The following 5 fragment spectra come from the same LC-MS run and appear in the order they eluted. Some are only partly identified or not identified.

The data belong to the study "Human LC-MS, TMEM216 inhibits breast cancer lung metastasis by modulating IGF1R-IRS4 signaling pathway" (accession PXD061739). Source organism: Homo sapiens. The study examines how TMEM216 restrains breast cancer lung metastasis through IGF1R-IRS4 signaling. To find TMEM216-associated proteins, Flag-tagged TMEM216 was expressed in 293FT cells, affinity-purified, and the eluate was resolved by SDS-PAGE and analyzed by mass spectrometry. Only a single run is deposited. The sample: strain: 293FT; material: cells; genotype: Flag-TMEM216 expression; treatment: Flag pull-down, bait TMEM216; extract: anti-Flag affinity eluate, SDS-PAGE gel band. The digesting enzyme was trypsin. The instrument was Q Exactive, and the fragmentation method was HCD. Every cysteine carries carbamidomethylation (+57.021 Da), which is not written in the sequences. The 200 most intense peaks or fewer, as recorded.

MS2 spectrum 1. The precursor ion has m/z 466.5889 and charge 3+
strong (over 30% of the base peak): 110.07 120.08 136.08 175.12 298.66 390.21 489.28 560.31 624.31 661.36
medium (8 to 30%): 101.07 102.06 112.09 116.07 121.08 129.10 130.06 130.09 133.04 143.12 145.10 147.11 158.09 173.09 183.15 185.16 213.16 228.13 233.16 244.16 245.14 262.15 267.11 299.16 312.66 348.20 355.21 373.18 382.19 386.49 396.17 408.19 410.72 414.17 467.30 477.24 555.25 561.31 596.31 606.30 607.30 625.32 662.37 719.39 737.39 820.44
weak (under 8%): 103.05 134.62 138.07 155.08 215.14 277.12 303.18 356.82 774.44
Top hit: PLHEFITAVQSR (confidence 99%)
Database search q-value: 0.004
Residues the ladder does not order: P1-H3
Fragment ions: 101.07 Q immonium, 102.06 E immonium, 110.07 H immonium, 112.09 R-NH3 immonium, 120.08 F immonium, 121.08 F immonium isotope, 145.10 int. TA-CO, 155.08 int. TA-H2O, 158.09 y1-NH3, 173.09 int. TA, 175.12 y1, 183.15 a2, 215.14 int. IT, 228.13 int. VQ, 245.14 y4^2, 262.15 y2, 267.11 int. HE, 277.12 int. EF, 312.66 b5^2, 348.20 b3, 373.18 y3-NH3, 390.21 y3, 410.72 b7-H2O^2, 477.24 b4, 489.28 y4, 560.31 y5, 561.31 y5 isotope, 606.30 b5-H2O, 607.30 b5-H2O isotope, 624.31 b5, 661.36 y6, 662.37 y6 isotope, 719.39 b6-H2O, 737.39 b6, 774.44 y7

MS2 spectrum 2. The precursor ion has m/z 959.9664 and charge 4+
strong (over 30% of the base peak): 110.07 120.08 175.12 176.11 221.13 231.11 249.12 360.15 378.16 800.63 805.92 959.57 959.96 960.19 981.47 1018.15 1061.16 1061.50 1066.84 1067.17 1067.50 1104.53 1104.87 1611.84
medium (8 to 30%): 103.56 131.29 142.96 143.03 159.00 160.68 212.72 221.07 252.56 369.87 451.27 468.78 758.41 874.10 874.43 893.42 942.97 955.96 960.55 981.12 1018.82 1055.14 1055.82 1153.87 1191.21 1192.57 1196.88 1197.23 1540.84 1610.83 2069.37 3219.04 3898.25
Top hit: FTEFIEQYTGHVQQQDHHPSQQGQGGLHGIYLR selected as M+1 (confidence 90%)
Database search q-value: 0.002
Residues the ladder does not order: F1-T2, E6-G10, H11-V12, Q13-D16, P19-I30, Y31-L32
Fragment ions: 110.07 H immonium, 120.08 F immonium, 175.12 y1, 221.13 a2, 231.11 b2-H2O, 249.12 b2, 360.15 b3-H2O, 378.16 b3, 451.27 y3, 805.92 y15^2, 874.10 y23^3, 874.43 y23^3 isotope, 942.97 y17^2, 1066.84 y28^3, 1067.17 y28^3 isotope, 1067.50 y28^3 2nd isotope, 1104.53 y29^3, 1104.87 y29^3 isotope, 1192.57 y21^2, 1610.83 y15, 1611.84 y15 isotope

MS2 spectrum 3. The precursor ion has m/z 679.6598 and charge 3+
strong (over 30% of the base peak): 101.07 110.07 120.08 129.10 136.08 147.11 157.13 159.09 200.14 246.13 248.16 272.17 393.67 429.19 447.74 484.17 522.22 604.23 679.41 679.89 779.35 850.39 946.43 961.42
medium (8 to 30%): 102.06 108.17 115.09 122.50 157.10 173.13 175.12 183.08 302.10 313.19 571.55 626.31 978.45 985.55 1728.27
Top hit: CLSENISAAIQAN[+0.9840]GEMVTK (confidence 80%); none of these (confidence 20%)
Fragment ions: 101.07 Q immonium, 102.06 E immonium, 129.10 y1-H2O, 147.11 y1, 246.13 a2, 248.16 y2, 302.10 int. N[+0.9840]GE, 313.19 int. AIQ, 604.23 b5, 626.31 y18^3, 779.35 y7, 850.39 y8, 946.43 b9, 961.42 y9-NH3, 978.45 y9

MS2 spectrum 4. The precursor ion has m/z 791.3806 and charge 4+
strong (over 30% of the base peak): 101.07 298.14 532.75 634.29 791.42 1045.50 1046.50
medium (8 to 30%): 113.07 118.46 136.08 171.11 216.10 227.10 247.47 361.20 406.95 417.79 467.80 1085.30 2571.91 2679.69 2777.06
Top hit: TPQPGSPSPNTPCLPEAAVSQPGSAVASDWR selected as M+1 (confidence 60%); none of these (confidence 40%)
Fragment ions: 101.07 Q immonium, 171.11 a2, 216.10 int. GSA, 298.14 int. PEA, 361.20 y2, 634.29 y5, 1045.50 y10, 1046.50 y10 isotope

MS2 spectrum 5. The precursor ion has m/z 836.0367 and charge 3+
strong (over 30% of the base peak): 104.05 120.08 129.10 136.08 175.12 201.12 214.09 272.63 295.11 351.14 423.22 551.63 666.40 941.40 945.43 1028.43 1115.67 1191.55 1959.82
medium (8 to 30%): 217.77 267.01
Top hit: AQETMDSLAM[+15.9949]VEGVSSCQDLYR (confidence 35%); AQETM[+15.9949]DSLAMVEGVSSCQDLYR (confidence 25%); none of these (confidence 40%)
Fragment ions, taking the likeliest candidate: 104.05 M immonium, 136.08 Y immonium, 175.12 y1, 941.40 y7, 1028.43 y8